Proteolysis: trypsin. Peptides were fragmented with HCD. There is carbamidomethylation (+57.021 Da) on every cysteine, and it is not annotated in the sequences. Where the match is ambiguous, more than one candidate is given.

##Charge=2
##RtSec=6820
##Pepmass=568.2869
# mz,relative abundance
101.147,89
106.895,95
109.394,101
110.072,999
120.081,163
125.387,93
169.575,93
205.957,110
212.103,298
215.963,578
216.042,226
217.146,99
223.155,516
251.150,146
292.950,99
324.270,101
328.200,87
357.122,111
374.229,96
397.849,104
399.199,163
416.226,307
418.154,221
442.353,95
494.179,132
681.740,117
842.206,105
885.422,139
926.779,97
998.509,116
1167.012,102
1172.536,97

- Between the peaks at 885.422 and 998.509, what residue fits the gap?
  The gap comes to 113.087. The residue that fits is leucine or isoleucine (L/I), residue mass 113.084.

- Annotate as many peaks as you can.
  416.226 [y4], 885.422 [y7 +Y(+79.97)LL], 998.509 [y8 +I], 251.150 [b2 +HI], 494.179 [b3 +Y(+79.97)], 399.199 [y4-NH3], 223.155 [a2], 357.122 [int(IY(+79.97))], 110.072 [Imm-H], 216.042 [Imm-Y(ph)]

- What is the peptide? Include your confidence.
  HIY(+79.97)LLPSGR (prob. 99%)

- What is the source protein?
  Aspartate aminotransferase, cytoplasmic (Got1, P05201), residues 379 to 387.

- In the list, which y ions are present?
  y4, y7 and y8.

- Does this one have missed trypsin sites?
  The peptide contains none.

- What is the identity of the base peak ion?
  m/z 110.072 is identified as Imm-H, representing the immonium ion of histidine.